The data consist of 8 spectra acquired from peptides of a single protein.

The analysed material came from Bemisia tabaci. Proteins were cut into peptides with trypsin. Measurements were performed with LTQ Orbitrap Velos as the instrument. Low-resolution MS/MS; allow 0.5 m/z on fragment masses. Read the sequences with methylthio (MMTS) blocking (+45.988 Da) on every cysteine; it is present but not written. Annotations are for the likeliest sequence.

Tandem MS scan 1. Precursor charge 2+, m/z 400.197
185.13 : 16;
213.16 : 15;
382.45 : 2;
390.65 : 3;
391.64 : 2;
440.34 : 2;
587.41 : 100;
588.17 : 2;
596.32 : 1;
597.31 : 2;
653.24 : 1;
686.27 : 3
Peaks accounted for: 440.34: y4, 587.41: y5 +F, 686.27: y6 +V, 213.16: b2 +LV, 596.32: b5 +FCS, 653.24: b6 +G, 185.13: a2
Candidate: LVFCSGK (confidence 99%)

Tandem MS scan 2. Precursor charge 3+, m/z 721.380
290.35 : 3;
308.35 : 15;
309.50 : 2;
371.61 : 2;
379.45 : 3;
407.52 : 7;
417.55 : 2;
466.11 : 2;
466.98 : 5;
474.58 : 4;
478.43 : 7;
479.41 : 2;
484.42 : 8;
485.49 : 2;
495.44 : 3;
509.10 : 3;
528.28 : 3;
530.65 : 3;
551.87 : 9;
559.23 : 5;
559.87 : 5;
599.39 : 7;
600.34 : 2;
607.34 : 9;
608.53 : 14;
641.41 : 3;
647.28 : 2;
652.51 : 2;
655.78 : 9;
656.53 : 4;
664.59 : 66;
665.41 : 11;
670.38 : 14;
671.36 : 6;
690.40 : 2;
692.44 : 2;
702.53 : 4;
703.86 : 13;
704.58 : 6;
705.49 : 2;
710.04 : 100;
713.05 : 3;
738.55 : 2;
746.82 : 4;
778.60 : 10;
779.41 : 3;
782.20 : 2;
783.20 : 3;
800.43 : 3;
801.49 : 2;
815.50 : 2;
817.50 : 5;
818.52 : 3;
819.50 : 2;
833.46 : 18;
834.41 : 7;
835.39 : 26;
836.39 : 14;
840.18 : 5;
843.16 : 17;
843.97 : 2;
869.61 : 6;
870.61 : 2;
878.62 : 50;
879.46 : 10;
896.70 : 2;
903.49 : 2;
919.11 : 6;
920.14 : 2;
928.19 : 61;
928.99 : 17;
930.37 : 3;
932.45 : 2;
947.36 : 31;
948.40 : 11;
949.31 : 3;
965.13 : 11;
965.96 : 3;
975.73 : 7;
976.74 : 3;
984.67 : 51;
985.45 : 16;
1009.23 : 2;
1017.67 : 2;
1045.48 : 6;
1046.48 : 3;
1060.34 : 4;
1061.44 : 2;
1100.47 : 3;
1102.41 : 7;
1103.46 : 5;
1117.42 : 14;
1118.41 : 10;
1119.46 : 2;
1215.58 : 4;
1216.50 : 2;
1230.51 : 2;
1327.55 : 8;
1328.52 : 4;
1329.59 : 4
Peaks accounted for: 484.42: y4, 670.38: y6 +AD, 833.46: y7 +Y, 947.36: y8 +N, 1117.42: y10 +GI, 559.23: y10++, 1327.55: y12 +PL, 664.59: y12++, 778.60: y14++ +LD, 843.16: y15++ +E, 878.62: y16++ +A, 928.19: y17++ +V, 984.67: y18++ +L, 308.35: b3 +GHL, 607.34: b6 +VAE, 835.39: b8 +LD, 932.45: b9 +P, 1045.48: b10 +L, 551.87: b11++ +G, 1215.58: b12 +I, 608.53: b12++, 1329.59: b13 +N, 965.13: b18++, 817.50: b8-H2O, 485.49: y4 13C, 671.36: y6 13C, 818.52: b8-H2O 13C, 834.41: y7 13C, 836.39: b8 13C, 948.40: y8 13C, 1046.48: b10 13C, 1118.41: y10 13C, 1216.50: b12 13C, 1328.52: y12 13C
Candidate: GHLVAELDPLGINYADLHSK (confidence 99%)

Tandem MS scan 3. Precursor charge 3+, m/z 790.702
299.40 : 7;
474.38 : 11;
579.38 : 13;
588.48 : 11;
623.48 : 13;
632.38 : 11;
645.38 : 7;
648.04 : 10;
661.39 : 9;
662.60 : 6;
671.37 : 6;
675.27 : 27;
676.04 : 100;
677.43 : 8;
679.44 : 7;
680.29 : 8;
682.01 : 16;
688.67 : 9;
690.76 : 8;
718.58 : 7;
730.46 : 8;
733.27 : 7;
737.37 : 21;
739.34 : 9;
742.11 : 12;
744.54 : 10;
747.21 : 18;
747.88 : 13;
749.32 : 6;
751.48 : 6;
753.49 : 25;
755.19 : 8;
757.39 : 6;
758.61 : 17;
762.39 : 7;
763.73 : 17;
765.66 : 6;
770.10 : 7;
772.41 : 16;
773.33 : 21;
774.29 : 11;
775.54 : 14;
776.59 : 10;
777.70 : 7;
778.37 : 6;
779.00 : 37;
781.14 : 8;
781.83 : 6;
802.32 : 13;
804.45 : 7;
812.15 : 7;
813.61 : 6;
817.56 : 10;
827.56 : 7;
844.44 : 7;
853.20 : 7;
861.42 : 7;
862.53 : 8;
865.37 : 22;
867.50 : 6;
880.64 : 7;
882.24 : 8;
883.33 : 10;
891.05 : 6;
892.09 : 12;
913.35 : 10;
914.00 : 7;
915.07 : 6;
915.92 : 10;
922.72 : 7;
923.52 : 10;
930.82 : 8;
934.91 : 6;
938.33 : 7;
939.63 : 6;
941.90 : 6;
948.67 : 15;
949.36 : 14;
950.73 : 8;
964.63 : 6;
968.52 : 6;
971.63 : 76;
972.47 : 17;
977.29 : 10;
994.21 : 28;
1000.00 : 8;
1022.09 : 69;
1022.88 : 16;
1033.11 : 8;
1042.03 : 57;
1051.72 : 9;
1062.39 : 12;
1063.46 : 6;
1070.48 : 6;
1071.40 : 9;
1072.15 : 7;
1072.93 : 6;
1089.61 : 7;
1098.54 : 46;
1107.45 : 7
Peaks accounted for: 474.38: y3 +WIR, 737.37: y5 +CN, 865.37: y6 +Q, 1107.45: y8 +LE, 802.32: b7, 949.36: b8 +F, 1062.39: b9 +I, 632.38: b11++ +NS, 753.49: b13++ +LE, 817.56: b14++ +Q, 892.09: b15++ +C, 1042.03: b17++ +NW, 1098.54: b18++ +I, 1063.46: b9 13C
Candidate: HIGAEFM[+15.9949]FINSLEQCNWIR (confidence 98%)

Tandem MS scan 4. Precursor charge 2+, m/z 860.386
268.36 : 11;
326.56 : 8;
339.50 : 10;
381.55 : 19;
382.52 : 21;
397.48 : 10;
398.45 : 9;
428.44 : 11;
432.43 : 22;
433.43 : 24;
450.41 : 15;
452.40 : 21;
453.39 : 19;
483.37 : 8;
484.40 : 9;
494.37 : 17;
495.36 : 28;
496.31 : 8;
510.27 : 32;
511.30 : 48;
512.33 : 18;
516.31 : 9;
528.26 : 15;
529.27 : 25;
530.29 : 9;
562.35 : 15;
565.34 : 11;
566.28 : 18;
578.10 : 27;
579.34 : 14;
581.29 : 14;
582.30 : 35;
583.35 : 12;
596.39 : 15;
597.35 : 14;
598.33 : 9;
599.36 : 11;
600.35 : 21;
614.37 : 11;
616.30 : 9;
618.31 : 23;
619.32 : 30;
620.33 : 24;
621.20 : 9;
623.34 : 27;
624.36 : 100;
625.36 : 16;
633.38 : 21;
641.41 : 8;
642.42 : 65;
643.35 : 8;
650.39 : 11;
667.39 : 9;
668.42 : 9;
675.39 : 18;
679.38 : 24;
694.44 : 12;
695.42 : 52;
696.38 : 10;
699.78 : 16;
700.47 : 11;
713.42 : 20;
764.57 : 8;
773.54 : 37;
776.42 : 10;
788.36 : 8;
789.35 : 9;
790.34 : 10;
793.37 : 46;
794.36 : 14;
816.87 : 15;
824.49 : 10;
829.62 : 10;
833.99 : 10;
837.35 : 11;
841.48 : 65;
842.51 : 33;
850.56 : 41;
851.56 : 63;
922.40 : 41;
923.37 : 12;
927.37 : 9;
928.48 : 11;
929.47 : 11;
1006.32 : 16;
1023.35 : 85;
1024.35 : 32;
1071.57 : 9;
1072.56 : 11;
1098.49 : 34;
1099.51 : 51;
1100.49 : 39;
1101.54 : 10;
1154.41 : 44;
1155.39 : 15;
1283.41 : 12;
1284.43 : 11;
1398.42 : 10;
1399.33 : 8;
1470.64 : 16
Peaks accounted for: 578.10: y4, 679.38: y5 +T, 793.37: y6 +N, 922.40: y7 +E, 1023.35: y8 +T, 1154.41: y9 +M, 1283.41: y10 +E, 642.42: y10++, 1398.42: y11 +D, 699.78: y11++, 816.87: y13++ +SF, 927.37: b8, 1006.32: y8-NH3, 773.54: y12++ or b13++, 851.56: parent-H2O++, 794.36: y6 13C, 923.37: y7 13C, 1024.35: y8 13C, 1155.39: y9 13C, 1284.43: y10 13C
Candidate: SSFDEMTENTQFKR (confidence 99%)

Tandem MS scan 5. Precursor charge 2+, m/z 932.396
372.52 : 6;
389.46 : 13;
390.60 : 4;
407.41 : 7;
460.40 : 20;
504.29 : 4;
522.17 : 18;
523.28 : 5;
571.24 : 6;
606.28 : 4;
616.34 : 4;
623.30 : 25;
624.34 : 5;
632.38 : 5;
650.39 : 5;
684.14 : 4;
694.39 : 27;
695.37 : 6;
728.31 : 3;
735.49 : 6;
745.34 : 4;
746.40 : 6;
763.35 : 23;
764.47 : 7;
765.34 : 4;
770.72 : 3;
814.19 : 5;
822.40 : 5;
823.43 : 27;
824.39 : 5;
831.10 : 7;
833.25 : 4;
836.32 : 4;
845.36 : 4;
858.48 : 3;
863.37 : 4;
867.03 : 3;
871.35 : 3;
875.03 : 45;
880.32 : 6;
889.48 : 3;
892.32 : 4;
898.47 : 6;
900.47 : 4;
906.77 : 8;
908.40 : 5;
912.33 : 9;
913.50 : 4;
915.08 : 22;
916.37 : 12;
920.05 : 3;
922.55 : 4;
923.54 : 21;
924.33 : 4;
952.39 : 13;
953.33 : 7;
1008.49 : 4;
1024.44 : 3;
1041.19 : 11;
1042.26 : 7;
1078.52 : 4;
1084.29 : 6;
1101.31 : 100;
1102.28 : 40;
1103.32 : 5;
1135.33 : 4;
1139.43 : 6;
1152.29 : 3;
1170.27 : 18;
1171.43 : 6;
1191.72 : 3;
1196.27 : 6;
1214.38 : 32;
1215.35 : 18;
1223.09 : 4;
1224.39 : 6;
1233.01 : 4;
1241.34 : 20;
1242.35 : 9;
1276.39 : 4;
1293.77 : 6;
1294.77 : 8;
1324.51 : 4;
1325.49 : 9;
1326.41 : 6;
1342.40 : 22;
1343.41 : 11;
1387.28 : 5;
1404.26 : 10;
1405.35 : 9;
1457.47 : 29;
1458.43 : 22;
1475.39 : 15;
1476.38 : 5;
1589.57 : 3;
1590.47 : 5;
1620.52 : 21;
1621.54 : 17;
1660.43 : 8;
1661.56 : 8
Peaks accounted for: 460.40: y5, 623.30: y6 +Y, 694.39: y7 +A, 823.43: y8 +E, 952.39: y9 +E, 1101.31: y10 +C, 1214.38: y11 +I, 1342.40: y12 +Q, 1620.52: y14 +YD, 875.03: y15++ +K, 522.17: b4, 650.39: b5 +Q, 763.35: b6 +I, 912.33: b7 +C, 1041.19: b8 +E, 1170.27: b9 +E, 1241.34: b10 +A, 1404.26: b11 +Y, 1475.39: b12 +A, 1589.57: b13 +N, 1660.43: b14 +A, 606.28: y6-NH3, 1084.29: y10-NH3, 1324.51: y12-H2O, 1325.49: y12-NH3, 745.34: b6-H2O, 746.40: b6-NH3, 1152.29: b9-H2O, 1224.39: b10-NH3, 1457.47: y13 or b12-H2O, 923.54: parent-H2O++, 523.28: b4 13C, 624.34: y6 13C, 695.37: y7 13C, 764.47: b6 13C, 824.39: y8 13C, 913.50: b7 13C, 953.33: y9 13C, 1042.26: b8 13C, 1102.28: y10 13C, 1171.43: b9 13C, 1215.35: y11 13C, 1242.35: b10 13C, 1326.41: y12-NH3 13C, 1343.41: y12 13C, 1405.35: b11 13C, 1476.38: b12 13C, 1621.54: y14 13C, 1661.56: b14 13C
Candidate: DKYDQICEEAYANAGK (confidence 99%)

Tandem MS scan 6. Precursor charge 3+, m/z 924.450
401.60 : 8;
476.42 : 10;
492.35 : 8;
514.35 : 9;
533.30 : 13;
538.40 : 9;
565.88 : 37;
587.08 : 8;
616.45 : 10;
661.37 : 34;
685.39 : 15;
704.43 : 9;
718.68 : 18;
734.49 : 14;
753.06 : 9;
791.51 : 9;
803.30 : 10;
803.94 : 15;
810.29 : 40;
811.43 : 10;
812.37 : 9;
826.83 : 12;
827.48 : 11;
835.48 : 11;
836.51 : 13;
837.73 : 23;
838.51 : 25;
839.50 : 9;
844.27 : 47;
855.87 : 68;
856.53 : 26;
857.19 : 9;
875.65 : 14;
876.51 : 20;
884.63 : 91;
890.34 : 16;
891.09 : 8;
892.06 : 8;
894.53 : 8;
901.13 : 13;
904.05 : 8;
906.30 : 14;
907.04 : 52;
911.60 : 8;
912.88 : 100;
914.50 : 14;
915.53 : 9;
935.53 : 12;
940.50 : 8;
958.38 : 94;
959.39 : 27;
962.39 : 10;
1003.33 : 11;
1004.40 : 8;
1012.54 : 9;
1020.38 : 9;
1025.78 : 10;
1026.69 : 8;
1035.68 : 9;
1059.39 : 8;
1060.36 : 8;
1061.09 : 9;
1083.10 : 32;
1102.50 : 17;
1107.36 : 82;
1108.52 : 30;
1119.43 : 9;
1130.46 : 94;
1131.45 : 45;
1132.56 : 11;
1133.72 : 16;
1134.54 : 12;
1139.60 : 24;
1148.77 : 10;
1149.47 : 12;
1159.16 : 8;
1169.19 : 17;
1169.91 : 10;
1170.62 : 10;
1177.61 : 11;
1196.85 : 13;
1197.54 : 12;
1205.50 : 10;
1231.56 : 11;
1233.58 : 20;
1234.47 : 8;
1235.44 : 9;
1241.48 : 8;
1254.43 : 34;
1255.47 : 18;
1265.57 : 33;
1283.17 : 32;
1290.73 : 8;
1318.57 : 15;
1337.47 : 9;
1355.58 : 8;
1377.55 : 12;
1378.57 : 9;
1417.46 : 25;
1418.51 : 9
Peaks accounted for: 538.40: y4, 685.39: y5 +F, 1130.46: y9, 565.88: y9++, 1231.56: y10 +T, 1318.57: y11 +S, 734.49: y12++ +C, 791.51: y13++ +N, 826.83: y14++ +A, 876.51: y15++ +V, 1083.10: y18++ +NWI, 1139.60: y19++ +I, 1265.57: y21++ +HD, 844.27: y21+++, 962.39: y7 or b17++, 1131.45: y9 13C
Candidate: QLHDINWIVANCSTPANYFHILR (confidence 90%)

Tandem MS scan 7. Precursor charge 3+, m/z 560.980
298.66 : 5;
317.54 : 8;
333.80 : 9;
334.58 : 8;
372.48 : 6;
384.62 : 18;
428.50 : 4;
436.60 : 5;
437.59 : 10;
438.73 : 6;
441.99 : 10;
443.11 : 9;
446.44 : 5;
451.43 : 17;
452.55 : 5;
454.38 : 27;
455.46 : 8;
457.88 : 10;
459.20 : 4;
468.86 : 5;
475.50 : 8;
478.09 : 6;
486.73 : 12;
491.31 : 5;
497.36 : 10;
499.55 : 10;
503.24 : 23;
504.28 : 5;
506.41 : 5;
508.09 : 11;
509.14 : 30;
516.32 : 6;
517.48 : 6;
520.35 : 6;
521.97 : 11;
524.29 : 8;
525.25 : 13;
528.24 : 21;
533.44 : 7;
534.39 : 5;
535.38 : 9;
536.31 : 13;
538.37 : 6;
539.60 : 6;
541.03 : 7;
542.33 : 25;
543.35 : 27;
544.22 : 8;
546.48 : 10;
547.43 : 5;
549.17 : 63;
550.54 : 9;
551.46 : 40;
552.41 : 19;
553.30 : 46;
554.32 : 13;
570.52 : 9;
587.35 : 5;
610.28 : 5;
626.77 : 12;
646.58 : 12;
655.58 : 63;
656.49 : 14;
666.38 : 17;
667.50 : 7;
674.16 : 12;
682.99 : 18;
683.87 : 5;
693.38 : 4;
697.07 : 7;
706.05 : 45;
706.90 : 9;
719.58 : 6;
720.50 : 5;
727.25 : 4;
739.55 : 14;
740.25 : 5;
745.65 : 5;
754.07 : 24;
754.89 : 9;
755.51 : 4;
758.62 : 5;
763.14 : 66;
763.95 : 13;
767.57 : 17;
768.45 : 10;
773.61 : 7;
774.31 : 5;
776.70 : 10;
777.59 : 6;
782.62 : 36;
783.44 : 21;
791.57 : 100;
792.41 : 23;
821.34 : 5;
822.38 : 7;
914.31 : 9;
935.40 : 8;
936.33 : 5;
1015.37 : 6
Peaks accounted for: 454.38: y4, 553.30: y5 +V, 666.38: y6 +L, 767.57: y7 +T, 441.99: y8++ +D, 570.52: y10++ +KE, 655.58: y12++ +GI, 706.05: y13++ +T, 763.14: y14++ +N, 791.57: y15++ +G, 542.33: b6, 457.88: b9++ +KED, 682.99: b13++, 739.55: b14++ +I, 535.38: y5-H2O, 536.31: y5-NH3, 782.62: y15-H2O++, 524.29: b6-H2O, 525.25: b6-NH3, 455.46: y4 13C, 554.32: y5 13C, 667.50: y6 13C, 768.45: y7 13C
Candidate: VGNTGIKEDTLVHIGK (confidence 99%)

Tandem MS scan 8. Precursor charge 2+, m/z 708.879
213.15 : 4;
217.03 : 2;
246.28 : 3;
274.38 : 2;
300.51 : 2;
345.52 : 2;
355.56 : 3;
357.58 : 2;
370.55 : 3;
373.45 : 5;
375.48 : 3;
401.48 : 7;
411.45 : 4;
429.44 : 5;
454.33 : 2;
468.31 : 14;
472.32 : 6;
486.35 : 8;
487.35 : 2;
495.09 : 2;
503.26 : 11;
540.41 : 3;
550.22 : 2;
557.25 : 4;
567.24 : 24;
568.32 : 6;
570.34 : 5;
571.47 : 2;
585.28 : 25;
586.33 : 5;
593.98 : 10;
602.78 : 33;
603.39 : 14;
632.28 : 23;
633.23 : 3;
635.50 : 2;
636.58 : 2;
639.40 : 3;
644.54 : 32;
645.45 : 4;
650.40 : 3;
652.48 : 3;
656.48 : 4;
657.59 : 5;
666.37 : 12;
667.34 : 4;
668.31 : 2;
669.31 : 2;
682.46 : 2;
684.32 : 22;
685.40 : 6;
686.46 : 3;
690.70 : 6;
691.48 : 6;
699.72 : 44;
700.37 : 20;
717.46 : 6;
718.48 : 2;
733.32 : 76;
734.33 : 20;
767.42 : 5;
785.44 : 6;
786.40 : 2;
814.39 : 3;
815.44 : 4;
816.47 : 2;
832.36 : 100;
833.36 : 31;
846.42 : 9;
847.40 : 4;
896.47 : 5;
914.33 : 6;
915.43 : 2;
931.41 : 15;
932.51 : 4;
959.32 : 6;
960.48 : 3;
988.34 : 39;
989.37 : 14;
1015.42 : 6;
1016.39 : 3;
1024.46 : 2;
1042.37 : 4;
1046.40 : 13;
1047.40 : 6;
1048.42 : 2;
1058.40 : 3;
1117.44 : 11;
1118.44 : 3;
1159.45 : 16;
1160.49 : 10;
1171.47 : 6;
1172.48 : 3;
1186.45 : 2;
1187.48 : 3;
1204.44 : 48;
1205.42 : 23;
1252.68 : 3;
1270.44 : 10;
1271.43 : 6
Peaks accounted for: 503.26: y4, 632.28: y5 +E, 733.32: y6 +T, 832.36: y7 +V, 931.41: y8 +V, 988.34: y9 +G, 1117.44: y10 +E, 1204.44: y11 +S, 602.78: y11++, 213.15: b2 +LV, 585.28: b6, 684.32: b7 +V, 785.44: b8 +T, 1171.47: b11 +EQE, 1270.44: b12 +V, 814.39: y7-H2O, 815.44: y7-NH3, 1187.48: y11-NH3, 468.31: b5-H2O, 567.24: b6-H2O, 666.37: b7-H2O, 767.42: b8-H2O, 896.47: b9-H2O, 1024.46: b10-H2O, 557.25: a6, 699.72: parent-H2O++, 568.32: b6-H2O 13C, 586.33: b6 13C, 633.23: y5 13C, 667.34: b7-H2O 13C, 685.40: b7 13C, 734.33: y6 13C, 786.40: b8 13C, 816.47: y7-NH3 13C, 833.36: y7 13C, 932.51: y8 13C, 989.37: y9 13C, 1118.44: y10 13C, 1172.48: b11 13C, 1205.42: y11 13C, 1271.43: b12 13C
Candidate: LVSEGVVTEQEVK (confidence 99%)

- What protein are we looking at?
  2-oxoglutarate dehydrogenase complex component E1 (BEMITA_LOCUS5149, A0A9P0F2D5).

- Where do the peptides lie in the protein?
  GHLVAELDPLGINYADLHSK (152-171), HIGAEFMFINSLEQCNWIR (229-247), LVSEGVVTEQEVK (555-567), DKYDQICEEAYANAGK (571-586), VGNTGIKEDTLVHIGK (612-627), QLHDINWIVANCSTPANYFHILR (830-852), SSFDEMTENTQFKR (879-892), LVFCSGK (910-916).

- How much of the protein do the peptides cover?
  Coverage 12% (128/1025 residues).